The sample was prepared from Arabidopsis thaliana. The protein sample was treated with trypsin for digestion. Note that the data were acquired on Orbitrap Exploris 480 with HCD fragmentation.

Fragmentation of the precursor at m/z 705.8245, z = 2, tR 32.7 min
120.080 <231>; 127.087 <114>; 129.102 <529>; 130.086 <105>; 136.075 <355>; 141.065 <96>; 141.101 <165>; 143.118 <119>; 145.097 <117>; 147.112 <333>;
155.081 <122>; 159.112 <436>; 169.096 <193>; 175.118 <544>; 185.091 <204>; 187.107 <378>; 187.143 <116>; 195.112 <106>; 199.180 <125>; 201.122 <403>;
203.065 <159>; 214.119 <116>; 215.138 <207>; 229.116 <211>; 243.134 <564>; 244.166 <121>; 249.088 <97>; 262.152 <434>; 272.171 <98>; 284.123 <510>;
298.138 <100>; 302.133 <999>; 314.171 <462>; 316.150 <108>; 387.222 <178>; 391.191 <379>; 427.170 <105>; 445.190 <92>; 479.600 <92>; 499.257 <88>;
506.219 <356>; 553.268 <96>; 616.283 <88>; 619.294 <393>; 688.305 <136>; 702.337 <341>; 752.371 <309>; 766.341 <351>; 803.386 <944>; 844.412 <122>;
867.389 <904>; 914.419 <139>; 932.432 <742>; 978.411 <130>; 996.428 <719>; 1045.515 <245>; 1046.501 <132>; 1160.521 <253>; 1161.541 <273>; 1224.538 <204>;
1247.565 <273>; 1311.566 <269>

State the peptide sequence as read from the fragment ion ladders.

The precursor at m/z 705.8245 with charge 2+ has a neutral mass of 1409.634 Da.

We read the y series from the C-terminus, starting from water plus a proton (19.018):
y1 175.118: +156.100 = R
y2 262.152: +87.034 = S
y3 391.191: +129.039 = E
y4 506.219: +115.028 = D
y5 619.294: +113.075 = L/I
y6 766.341: +147.047 = M(+15.99)
y7 867.389: +101.048 = T
y8 996.428: +129.039 = E
y10 1224.538: +228.110 = a gap, perhaps D + L/I, or E + V, or M + P
y11 1311.566: +87.028 = S
From: last y ion; to: whole peptide (MH+); difference: 99.08 = V

Starting from a proton (1.007), the b series reads from the N-terminus:
b2 187.107: +186.100 = a gap, perhaps S + V
b3 302.133: +115.026 = D

Joining the ladders at b 302.133 and y 996.428: 113.09 = L/I

The peptide matched here is VSDLETM[Oxidation]LDESR; its mass is calculated as 1409.634 Da. Telling L from I takes more than these masses.

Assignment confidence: 99%
Ion assignments:
a2: 159.112
b2-H2O: 169.096
y1: 175.118
b2: 187.107
int DL-CO: 201.122
int SD: 203.065
int LE-CO: 215.138
int DL: 229.116
int LE: 243.134
int TM[Oxidation]: 249.088
y2: 262.152
b3-H2O: 284.123
int SDL-H2O: 298.138
b3: 302.133
int SDL: 316.150
y3: 391.191
int SDLE: 445.190
y4: 506.219
y5: 619.294
y6-CH4SO: 702.337
y6: 766.341
y7-CH4SO: 803.386
y7: 867.389
y8-CH4SO: 932.432
y8-H2O: 978.411
y8: 996.428
y9-CH4SO: 1045.515
y10: 1224.538
y11-CH4SO: 1247.565
y11: 1311.566